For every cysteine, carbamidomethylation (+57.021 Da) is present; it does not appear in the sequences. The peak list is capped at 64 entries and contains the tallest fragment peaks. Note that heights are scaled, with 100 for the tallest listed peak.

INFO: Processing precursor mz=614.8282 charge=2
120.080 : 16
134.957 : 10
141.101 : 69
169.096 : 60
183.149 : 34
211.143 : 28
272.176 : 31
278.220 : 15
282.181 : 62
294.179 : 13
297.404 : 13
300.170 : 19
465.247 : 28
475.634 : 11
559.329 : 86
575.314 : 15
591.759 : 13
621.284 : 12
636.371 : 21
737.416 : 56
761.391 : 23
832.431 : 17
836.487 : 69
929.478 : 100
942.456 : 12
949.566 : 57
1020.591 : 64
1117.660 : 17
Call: IWPAWEALSR (high)
PTMs: none; Chemical formula: C59H85N15O14; Calculated monoisotopic mass: 1227.6400 Da; Error: +1.5 ppm; Share of listed intensity explained: 24%; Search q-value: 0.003; From protein: Cell division cycle protein 23 homolog (mat-3, Q19294); Order not shown by the fragments: I1-W2, E6-R10
Identified fragments:
120.080 : 16 (unknown)
134.957 : 10 (unknown)
141.101 : 69 (unknown)
169.096 : 60 (unknown)
183.149 : 34 (unknown)
211.143 : 28 (unknown)
272.176 : 31 (a2)
278.220 : 15 (unknown)
282.181 : 62 (unknown)
294.179 : 13 (unknown)
297.404 : 13 (unknown)
300.170 : 19 (b2)
465.247 : 28 (y8 2+)
475.634 : 11 (unknown)
559.329 : 86 (unknown)
575.314 : 15 (y5)
591.759 : 13 (unknown)
621.284 : 12 (unknown)
636.371 : 21 (unknown)
737.416 : 56 (unknown)
761.391 : 23 (y6)
832.431 : 17 (y7)
836.487 : 69 (unknown)
929.478 : 100 (y8)
942.456 : 12 (unknown)
949.566 : 57 (unknown)
1020.591 : 64 (unknown)
1117.660 : 17 (unknown)

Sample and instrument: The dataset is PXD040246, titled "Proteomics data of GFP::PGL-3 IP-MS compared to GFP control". Taxon: Caenorhabditis elegans. Embryo extracts incubated with GFP-Trap beads, washed, boiled in SDS buffer, SDS-PAGE and in-gel digestion; nanoLC (C18, 73-min gradient) on Orbitrap Exploris 480 with FAIMS Pro (CV -45/-65), DDA, label-free quantification. Recorded for this sample: material: embryos; treatment: heat stress (26 °C); extract: GFP-Trap immunoprecipitation. Protease used: trypsin. The fragmentation method was HCD, and the measurements were made on Orbitrap Exploris 480.